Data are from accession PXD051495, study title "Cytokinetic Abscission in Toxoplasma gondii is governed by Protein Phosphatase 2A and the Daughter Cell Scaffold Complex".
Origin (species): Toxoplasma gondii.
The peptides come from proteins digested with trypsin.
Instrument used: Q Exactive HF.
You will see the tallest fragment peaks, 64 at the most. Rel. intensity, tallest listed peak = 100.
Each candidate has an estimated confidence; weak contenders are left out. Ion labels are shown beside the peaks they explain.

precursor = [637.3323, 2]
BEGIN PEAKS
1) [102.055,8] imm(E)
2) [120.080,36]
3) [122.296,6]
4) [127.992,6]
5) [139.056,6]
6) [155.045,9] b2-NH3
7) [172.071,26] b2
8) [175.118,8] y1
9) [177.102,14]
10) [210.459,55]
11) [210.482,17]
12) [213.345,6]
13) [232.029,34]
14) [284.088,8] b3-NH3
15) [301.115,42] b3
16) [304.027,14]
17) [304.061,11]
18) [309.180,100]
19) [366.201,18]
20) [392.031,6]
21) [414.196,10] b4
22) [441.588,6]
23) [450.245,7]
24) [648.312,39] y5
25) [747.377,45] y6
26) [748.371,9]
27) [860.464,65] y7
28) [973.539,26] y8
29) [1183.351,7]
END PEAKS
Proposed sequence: NGEILVMENVR - very high, 99%
Modified residues: none
Molecular formula: C53H92N16O18S
Monoisotopic mass: 1272.6496 Da
Share of listed intensity explained: 44%
Species: Toxoplasma gondii
Observed mass: 1272.650 Da
Order taken from the database: N1-G2, M7-V10